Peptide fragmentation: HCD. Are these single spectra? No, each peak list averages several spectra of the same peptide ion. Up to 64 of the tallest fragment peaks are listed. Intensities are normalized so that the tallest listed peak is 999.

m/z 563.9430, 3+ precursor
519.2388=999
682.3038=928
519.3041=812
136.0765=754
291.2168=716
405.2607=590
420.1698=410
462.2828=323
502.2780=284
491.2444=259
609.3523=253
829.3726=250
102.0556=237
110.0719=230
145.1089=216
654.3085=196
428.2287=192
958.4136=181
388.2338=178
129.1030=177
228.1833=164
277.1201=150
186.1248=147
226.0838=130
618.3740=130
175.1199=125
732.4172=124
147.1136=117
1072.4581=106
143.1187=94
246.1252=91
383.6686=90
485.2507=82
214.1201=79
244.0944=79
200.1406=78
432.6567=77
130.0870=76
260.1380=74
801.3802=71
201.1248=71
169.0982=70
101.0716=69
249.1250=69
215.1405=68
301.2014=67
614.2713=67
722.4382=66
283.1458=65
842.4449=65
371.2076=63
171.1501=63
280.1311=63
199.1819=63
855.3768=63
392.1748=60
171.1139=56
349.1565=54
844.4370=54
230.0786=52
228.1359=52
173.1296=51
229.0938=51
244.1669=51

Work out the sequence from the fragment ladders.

Since the precursor at m/z 563.9430 has charge 3+, its neutral mass is 1688.807 Da.

y fragments, read from the C-terminus, starting with one water and one proton (19.018):
y1 291.2168: +272.1990 = K(+144.10)
y2 405.2607: +114.0439 = N
y3 519.3041: +114.0434 = N
y4 618.3740: +99.0699 = V
y5 732.4172: +114.0432 = N
Whole peptide (MH+) minus the last y ion: 957.40 = a gap, left open

b fragments, read from the N-terminus, starting with one proton (1.007):
b1 260.1380: +259.1307 = D with the terminal +144.10
b(n) 420.1698: +160.0318 = a gap that fits C + G (order open)
b(n) 519.2388: +99.0690 = V
b(n) 682.3038: +163.0650 = Y
b(n) 829.3726: +147.0688 = F
b(n) 958.4136: +129.0410 = E
b(n) 1072.4581: +114.0445 = N

The steps fix [+144.1021]-D(160.0318 Da)VYFENVNNK[+144.1021], where a mass stands for residues that they leave open.

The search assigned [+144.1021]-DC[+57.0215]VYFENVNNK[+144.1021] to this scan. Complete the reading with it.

160.0318: C[+57.0215], 160.031 by calculation
Total: 1688.807 Da calculated, 1688.807 Da from the precursor.

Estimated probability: 0.99
Annotated peaks:
| m/z | ion |
|---|---|
| 519.2388 | b_3 |
| 682.3038 | b_4 |
| 519.3041 | y_3 |
| 136.0765 | Imm-Y |
| 291.2168 | y_1 |
| 405.2607 | y_2 |
| 420.1698 | b_2 |
| 502.2780 | y_3-NH3 |
| 491.2444 | a_3 |
| 829.3726 | b_5 |
| 102.0556 | Imm-E |
| 145.1089 | whole tag |
| 654.3085 | a_4 |
| 958.4136 | b_6 |
| 388.2338 | y_2-NH3 |
| 277.1201 | internal FE |
| 186.1248 | internal NV-CO |
| 226.0838 | internal EN-H2O |
| 618.3740 | y_4 |
| 732.4172 | y_5 |
| 1072.4581 | b_7 |
| 214.1201 | internal NV |
| 244.0944 | internal EN |
| 260.1380 | b_1 |
| 801.3802 | a_5 |
| 249.1250 | internal FE-CO |
| 392.1748 | a_2 |
| 844.4370 | y_6-NH3 |
| 229.0938 | internal NN |